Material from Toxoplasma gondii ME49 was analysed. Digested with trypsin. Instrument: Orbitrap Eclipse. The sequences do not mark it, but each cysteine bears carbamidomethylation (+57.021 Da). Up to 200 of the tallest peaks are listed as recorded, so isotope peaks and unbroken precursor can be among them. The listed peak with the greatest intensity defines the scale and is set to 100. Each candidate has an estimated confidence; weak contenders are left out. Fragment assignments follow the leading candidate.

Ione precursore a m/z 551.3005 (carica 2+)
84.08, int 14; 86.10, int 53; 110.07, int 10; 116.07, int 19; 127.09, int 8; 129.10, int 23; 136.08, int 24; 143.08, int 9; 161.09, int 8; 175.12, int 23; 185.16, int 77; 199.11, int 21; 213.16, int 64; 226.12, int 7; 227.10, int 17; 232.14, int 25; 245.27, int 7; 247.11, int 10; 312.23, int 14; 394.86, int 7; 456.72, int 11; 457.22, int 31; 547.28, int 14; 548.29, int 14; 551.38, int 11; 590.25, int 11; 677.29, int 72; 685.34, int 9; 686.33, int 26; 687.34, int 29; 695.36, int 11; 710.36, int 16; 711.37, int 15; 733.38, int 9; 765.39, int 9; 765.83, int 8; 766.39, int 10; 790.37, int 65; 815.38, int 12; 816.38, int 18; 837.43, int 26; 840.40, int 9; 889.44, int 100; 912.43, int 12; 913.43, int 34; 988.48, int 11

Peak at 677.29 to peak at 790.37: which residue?
The distance between the peaks is 113.08, which fits the residue mass of leucine or isoleucine (L/I), 113.08.

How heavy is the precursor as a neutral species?
From (m/z − 1.00728) × 2 we get 1100.586 Da.

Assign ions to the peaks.
y8 = 889.44; a2 = 185.16; y6 = 677.29; y7 = 790.37; b2 = 213.16; imm. L/I = 86.10; y2 = 232.14; y1 = 175.12; b3 = 312.23; y5 = 590.25

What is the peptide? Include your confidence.
  IVVLSNEDGR (99%)

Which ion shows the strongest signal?
Assignment for m/z 889.44: y8, i.e. the last 8 residues (VLSNEDGR), charge 1+.

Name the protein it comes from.
ATP-binding cassette transporter ABC.B1 (ABCB1, A0A125YSH6), residues 1304 to 1313.

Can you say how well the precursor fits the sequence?
Calculation gives m/z 551.2986, hence an error of +3.5 ppm.